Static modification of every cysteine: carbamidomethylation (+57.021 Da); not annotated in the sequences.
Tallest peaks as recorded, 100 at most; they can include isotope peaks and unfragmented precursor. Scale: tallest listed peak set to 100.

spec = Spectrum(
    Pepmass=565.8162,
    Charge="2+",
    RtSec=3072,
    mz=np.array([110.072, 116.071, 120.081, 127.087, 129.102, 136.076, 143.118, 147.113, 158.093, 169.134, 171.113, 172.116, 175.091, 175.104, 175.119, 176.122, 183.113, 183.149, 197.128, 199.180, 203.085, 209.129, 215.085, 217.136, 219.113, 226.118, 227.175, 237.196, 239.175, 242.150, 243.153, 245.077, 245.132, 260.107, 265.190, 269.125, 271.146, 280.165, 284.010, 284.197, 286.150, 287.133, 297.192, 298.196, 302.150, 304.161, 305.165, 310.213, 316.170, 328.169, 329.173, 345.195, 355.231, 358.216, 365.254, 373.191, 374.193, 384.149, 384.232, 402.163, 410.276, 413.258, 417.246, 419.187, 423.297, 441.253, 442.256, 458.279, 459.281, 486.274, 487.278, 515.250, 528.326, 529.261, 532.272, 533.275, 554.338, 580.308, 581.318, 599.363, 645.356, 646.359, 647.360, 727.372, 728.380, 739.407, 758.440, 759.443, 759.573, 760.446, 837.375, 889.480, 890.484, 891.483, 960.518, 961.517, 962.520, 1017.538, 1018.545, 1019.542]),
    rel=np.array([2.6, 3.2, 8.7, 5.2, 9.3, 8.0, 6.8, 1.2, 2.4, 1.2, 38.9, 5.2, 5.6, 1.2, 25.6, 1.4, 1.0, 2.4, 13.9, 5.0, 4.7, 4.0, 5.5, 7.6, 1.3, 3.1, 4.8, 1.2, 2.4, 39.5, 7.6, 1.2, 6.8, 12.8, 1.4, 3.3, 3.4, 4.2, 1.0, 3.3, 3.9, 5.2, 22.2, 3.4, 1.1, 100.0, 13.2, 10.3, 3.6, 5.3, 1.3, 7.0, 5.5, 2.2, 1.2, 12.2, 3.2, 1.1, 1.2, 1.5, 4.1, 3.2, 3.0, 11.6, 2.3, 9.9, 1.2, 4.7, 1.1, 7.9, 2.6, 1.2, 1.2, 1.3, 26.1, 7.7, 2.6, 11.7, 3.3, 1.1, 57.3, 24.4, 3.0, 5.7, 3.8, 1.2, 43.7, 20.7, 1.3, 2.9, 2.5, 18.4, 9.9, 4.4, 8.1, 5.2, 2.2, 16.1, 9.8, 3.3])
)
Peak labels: 175.119: y1 +R | 304.161: y2 +E | 419.187: y3 +D | 532.272: y4 +L | 645.356: y5 +L | 758.440: y6 +L | 889.480: y7 +M | 960.518: y8 +A | 1017.538: y9 +G | 171.113: b2 +LG | 242.150: b3 +A | 373.191: b4 +M | 486.274: b5 +L | 599.363: b6 +L | 158.093: y1-NH3 | 286.150: y2-H2O | 287.133: y2-NH3 | 402.163: y3-NH3 | 515.250: y4-NH3 | 143.118: a2 | 345.195: a4 | 458.279: a5 | 175.091: int AM-CO | 199.180: int LL-CO | 203.085: int AM | 217.136: int ML-CO | 227.175: int LL | 245.077: int DE | 245.132: int ML | 260.107: int GAM | 316.170: int AML | 358.216: int MLL | 172.116: b2 iso1 | 176.122: y1 iso1 | 243.153: b3 iso1 | 305.165: y2 iso1 | 374.193: b4 iso1 | 459.281: a5 iso1 | 487.278: b5 iso1 | 533.275: y4 iso1 | 646.359: y5 iso1 | 647.360: y5 iso2 | 759.443: y6 iso1 | 760.446: y6 iso2 | 890.484: y7 iso1 | 891.483: y7 iso2 | 961.517: y8 iso1 | 962.520: y8 iso2 | 1018.545: y9 iso1 | 1019.542: y9 iso2
Assignment: LGAMLLLDER [0.99]
Mods: none | Elemental formula: C49H87N13O15S | Theoretical neutral mass: 1129.6165 Da | Mass error: +1.2 ppm | Matched intensity: 75% | Backbone bonds with an ion: 9 of 9 | Precursor neutral mass: 1129.618 Da

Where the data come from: The specimen is from Homo sapiens. Note that fragmentation was by HCD.